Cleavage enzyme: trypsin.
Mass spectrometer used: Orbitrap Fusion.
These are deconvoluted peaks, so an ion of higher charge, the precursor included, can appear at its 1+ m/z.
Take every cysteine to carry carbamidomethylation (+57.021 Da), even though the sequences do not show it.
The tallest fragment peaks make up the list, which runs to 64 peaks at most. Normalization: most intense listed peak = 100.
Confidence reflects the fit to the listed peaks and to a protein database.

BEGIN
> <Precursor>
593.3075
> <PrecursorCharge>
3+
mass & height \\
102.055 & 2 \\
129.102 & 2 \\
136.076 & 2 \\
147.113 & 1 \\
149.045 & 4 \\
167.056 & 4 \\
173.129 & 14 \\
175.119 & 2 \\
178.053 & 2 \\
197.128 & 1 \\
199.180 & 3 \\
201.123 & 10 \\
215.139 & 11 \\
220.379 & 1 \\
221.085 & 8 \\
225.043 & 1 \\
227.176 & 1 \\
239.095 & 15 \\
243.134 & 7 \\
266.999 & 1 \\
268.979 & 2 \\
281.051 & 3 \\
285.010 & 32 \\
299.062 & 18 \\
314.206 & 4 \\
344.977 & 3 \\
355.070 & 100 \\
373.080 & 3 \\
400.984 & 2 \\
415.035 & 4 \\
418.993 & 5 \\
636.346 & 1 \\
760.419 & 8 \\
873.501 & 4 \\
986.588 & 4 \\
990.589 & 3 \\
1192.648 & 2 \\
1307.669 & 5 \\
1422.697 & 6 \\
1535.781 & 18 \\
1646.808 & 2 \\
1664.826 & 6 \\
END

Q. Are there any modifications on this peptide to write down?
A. Modifications to report: none.

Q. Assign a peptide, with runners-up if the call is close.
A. {"LEIDDSDRVVGYQLR": "99%"}

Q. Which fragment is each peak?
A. 102.055 = immonium E; 136.076 = immonium Y; 175.119 = y(1); 215.139 = a(2); 243.134 = b(2); 636.346 = y(5); 990.589 = y(8); 1192.648 = y(10); 1307.669 = y(11); 1422.697 = y(12); 1535.781 = y(13); 1646.808 = y(14)-H2O; 1664.826 = y(14)

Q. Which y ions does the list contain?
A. y1, y5, y8, y10, y11, y12, y13 and y14.

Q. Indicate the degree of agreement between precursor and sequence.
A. We calculate m/z 593.3075, so the error is 0.0 ppm.

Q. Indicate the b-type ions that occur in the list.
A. b2.

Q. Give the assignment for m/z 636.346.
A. Identity of m/z 636.346: y(5) - the last 5 residues (GYQLR), charge 1+.